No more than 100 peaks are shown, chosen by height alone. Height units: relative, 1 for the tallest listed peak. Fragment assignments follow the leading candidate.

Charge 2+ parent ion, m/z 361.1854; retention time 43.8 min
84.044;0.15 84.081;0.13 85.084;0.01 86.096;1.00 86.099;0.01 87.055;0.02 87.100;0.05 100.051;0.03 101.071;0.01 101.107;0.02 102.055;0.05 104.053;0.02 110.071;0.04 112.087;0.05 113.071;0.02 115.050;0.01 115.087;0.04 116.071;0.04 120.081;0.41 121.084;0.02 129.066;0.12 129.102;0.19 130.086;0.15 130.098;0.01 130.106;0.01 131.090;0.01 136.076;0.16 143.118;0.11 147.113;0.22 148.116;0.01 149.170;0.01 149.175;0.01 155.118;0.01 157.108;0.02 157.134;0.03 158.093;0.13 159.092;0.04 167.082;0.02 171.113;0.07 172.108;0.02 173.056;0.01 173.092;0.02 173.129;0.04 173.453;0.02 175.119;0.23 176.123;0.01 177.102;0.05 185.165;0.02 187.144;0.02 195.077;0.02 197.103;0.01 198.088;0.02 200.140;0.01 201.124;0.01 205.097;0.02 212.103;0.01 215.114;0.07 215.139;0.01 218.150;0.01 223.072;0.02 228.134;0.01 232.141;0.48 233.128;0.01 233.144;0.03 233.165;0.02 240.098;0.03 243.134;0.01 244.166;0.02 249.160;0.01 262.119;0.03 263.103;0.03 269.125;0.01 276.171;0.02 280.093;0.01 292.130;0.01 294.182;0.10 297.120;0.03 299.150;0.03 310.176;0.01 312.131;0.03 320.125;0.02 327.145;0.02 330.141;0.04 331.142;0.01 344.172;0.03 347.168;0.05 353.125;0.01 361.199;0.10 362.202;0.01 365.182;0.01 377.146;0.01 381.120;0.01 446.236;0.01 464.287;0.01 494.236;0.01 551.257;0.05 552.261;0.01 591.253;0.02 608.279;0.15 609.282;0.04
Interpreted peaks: y1 175.12, y2 232.14, y3 347.17, y4 494.24, y5 551.26, y6 608.28, b2 171.11, b3 228.13, y1-H2O 157.11, y1-NH3 158.09, y2-NH3 215.11, y3-NH3 330.14, y6-NH3 591.25, a2 143.12, a3 200.14, int. GG-CO 87.06, int. GG 115.05, int. DG 173.06, int. GF-CO 177.10, int. GF 205.10, int. GGF 262.12, int. FD 263.10, int. GFD 320.13, int. GGFD 377.15, imm L/I 86.10, imm R-NH3 112.09, imm F 120.08, imm L/I 13C 87.10, imm F 13C 121.08, y1 13C 176.12, y2 13C 233.14, y3-NH3 13C 331.14, y5 13C 552.26, y6 13C 609.28
Candidates, best first:
* LGGFDGR (0.99)
Modified residues: none | Calculated monoisotopic mass: 720.3555 Da | Explained intensity: 58% | Source protein: Biotin-dependent carboxylase domain protein (HMPREF0397_1183, D5RD98) | Stretches of unproven order: none

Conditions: Derived from Fusobacterium nucleatum subsp. nucleatum ATCC 23726. Conditions of this sample: strain: ATCC 23726; material: cells; genome: NZ_CP028109.1. The sample was digested using trypsin. The instrument was Orbitrap Fusion, and the fragmentation method was HCD.